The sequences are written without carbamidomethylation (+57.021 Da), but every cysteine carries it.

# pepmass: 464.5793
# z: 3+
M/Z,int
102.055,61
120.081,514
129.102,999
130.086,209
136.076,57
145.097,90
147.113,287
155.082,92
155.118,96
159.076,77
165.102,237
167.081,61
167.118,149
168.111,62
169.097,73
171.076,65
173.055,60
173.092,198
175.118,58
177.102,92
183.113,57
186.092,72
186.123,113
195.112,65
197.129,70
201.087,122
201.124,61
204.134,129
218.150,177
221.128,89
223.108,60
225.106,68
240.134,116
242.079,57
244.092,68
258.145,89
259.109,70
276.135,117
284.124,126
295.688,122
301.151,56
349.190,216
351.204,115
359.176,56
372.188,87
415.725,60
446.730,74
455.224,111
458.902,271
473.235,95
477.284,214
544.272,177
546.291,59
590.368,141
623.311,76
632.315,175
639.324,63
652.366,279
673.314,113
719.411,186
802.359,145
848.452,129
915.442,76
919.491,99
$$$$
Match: KGDATAEEIKMAK (confident)
PTMs: none
Theoretical neutral mass: 1390.7126 Da
Error: +2.5 ppm
Protein: 60S ribosomal protein L13 (MGAL_10B004683, A0A8B6C827)
Location: 136-148
Taxon: Mytilus galloprovincialis
Neutral mass: 1390.716 Da
Order taken from the database: none
Matched peaks: Imm-E 102.055, y1-H2O 129.102, y1-NH3 130.086, int(AT-CO) 145.097, y1 147.113, int(AT-H2O) 155.082, b2-H2O 168.111, b2-NH3 169.097, int(GD) 173.055, int(AT) 173.092, b2 186.123, int(AE) 201.087, y2-NH3 201.124, y2 218.150, int(GDA) 244.092, b3-NH3 284.124, y5^2+ 295.688, b3 301.151, y3 349.190, y6-H2O^2+ 351.204, b4 372.188, y7-H2O^2+ 415.725, b5-H2O 455.224, parent-NH3^3+ 458.902, b5 473.235, y4 477.284, b6 544.272, y10^2+ 546.291, y5 590.368, b12^2+ 623.311, y12^2+ 632.315, b7 673.314, y6 719.411, b8 802.359, y7 848.452, b9 915.442, y8 919.491

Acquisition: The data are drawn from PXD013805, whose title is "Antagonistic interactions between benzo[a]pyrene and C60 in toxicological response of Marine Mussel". Taxonomy: Mytilus galloprovincialis. Conditions of this sample: material: digestive gland. Peptides were generated by digestion with trypsin. The measurements were made on LTQ Orbitrap Velos.